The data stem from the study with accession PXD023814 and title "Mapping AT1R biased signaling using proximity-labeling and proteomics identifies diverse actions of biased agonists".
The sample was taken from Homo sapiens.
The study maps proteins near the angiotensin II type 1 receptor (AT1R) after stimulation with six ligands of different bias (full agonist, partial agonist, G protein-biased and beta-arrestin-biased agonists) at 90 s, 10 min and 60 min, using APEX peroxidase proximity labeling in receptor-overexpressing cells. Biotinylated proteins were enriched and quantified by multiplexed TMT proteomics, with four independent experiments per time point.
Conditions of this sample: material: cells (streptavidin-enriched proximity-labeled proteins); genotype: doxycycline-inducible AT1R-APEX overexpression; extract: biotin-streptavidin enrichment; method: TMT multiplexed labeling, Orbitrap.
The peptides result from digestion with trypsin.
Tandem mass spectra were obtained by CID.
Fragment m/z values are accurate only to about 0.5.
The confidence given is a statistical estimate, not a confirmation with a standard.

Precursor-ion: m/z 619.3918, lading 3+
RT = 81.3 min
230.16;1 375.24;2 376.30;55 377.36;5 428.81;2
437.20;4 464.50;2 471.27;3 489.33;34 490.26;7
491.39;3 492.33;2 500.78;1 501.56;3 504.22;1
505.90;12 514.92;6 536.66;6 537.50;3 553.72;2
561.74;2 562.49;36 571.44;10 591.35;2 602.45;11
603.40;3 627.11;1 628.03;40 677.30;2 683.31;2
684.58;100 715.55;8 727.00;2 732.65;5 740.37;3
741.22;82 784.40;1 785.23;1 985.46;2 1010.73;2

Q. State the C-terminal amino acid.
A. That is lysine (K).

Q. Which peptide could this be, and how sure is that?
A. [TMT6plex]-AVNNVEATLLLLK[TMT6plex], 0.99

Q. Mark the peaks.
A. y1 376.30; y1 13C 377.36; b6 2+ 428.81; y2-H2O 471.27; y2 489.33; y2 13C 490.26; b8-H2O 2+ 505.90; b8 2+ 514.92; b9-H2O 2+ 562.49; b9 2+ 571.44; y3 602.45; y3 13C 603.40; b10 2+ 628.03; b11 2+ 684.58; y4 715.55; b12 2+ 741.22

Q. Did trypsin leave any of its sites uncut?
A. No site was missed.